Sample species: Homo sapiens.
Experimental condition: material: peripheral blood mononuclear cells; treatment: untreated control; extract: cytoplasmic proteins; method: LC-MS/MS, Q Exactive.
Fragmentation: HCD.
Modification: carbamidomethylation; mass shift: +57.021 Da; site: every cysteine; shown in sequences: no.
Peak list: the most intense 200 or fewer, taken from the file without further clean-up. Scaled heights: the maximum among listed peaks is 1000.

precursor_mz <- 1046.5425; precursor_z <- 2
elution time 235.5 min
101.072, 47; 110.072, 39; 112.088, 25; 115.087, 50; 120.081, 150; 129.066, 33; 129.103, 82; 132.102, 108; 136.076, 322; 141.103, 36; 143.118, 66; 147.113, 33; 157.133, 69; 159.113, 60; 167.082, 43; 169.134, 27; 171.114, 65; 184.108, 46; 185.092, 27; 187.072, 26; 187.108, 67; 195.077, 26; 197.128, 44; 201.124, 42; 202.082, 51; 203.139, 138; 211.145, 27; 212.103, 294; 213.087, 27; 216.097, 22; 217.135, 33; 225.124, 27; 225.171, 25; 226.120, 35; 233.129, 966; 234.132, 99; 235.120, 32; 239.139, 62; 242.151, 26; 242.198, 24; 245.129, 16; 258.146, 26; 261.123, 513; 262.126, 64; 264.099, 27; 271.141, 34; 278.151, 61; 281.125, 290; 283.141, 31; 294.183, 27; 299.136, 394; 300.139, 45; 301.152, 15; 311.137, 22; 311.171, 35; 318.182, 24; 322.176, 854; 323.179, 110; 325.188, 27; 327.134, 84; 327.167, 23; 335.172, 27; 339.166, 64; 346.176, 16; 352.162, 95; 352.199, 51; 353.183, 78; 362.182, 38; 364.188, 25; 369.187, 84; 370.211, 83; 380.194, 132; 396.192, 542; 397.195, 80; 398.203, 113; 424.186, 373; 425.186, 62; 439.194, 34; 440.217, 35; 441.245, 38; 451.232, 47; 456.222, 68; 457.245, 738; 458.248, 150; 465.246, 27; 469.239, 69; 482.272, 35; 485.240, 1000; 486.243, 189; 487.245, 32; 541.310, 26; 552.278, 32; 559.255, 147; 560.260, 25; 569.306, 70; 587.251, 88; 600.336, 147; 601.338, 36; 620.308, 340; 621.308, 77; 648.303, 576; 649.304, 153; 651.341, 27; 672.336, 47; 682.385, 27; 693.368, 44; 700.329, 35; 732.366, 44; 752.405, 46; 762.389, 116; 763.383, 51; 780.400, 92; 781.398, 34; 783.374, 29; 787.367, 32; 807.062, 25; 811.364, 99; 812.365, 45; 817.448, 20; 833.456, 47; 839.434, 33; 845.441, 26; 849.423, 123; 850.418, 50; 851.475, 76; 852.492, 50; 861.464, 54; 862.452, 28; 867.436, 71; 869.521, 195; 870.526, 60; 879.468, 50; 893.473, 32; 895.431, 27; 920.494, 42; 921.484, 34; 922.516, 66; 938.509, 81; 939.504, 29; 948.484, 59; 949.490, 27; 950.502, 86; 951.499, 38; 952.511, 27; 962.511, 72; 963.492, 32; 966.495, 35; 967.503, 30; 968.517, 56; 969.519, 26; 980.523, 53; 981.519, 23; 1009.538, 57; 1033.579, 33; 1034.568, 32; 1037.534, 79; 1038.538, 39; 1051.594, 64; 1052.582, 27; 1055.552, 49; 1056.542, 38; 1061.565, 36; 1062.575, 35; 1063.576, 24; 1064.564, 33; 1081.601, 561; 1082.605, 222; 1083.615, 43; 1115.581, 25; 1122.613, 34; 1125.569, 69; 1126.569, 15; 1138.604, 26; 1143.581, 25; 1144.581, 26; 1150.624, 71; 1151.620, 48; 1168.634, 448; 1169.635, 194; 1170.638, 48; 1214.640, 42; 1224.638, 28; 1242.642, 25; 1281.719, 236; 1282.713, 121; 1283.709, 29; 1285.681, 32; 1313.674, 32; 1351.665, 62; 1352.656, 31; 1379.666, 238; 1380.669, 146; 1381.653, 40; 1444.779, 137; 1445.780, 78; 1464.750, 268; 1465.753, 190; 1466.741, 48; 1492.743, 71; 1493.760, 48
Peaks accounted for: y1 at 132.10 | y2 at 203.14 | y6 at 600.34 | y8 at 869.52 | y10 at 1081.60 | y11 at 1168.63 | y12 at 1281.72 | y13 at 1444.78 | b2 at 225.12 | b3 at 322.18 | b4 at 485.24 | b5 at 648.30 | b6 at 811.36 | b11 at 1379.67 | b12 at 1492.74 | y8-NH3 at 852.49 | y11-H2O at 1150.62 | a2 at 197.13 | a3 at 294.18 | a4 at 457.25 | a5 at 620.31 | a6 at 783.37 | a11 at 1351.67 | a12 at 1464.75 | precursor-H2O 2+ at 1037.53 | internal SVA at 258.15 | internal PNS-H2O at 281.13 | internal NSV-H2O at 283.14 | internal PNS at 299.14 | internal NSV at 301.15 | internal IPN at 325.19 | internal YLS-H2O at 346.18 | internal YLS at 364.19 | internal PDR at 369.19 | internal PNSV at 398.20 | internal PYY at 424.19 | internal YYL at 440.22 | internal SPDR at 456.22 | internal PNSVA at 469.24 | internal PDRI at 482.27 | internal PYYY at 587.25 | internal PDRIPN at 693.37 | internal PYYYLS at 787.37 | imm. Q at 101.07 | imm. R-NH3 at 112.09 | imm. Y at 136.08 | internal PNS isotope at 300.14 | b3 isotope at 323.18 | internal PYY isotope at 425.19 | a4 isotope at 458.25 | b4 isotope at 486.24 | b4 2nd isotope at 487.25 | y6 isotope at 601.34 | a5 isotope at 621.31 | b5 isotope at 649.30 | b6 isotope at 812.37 | y8 isotope at 870.53 | y10 isotope at 1082.61 | y10 2nd isotope at 1083.62 | y11-H2O isotope at 1151.62 | y11 isotope at 1169.64 | y11 2nd isotope at 1170.64 | y12 isotope at 1282.71 | y12 2nd isotope at 1283.71 | b11 isotope at 1380.67 | y13 isotope at 1445.78 | a12 isotope at 1465.75
Best hit: [-17.0265]-QLPYYYLSPDRIPNSVAI [99%]
Modifications: cyclisation to pyroglutamate on the N-terminus
Formula: C99H146N22O28
Precursor mass error: +1.3 ppm
Organism: Homo sapiens
Neutral mass: 2091.070 Da
Stretches of unproven order: Q1-L2, P9-D10, P13-V16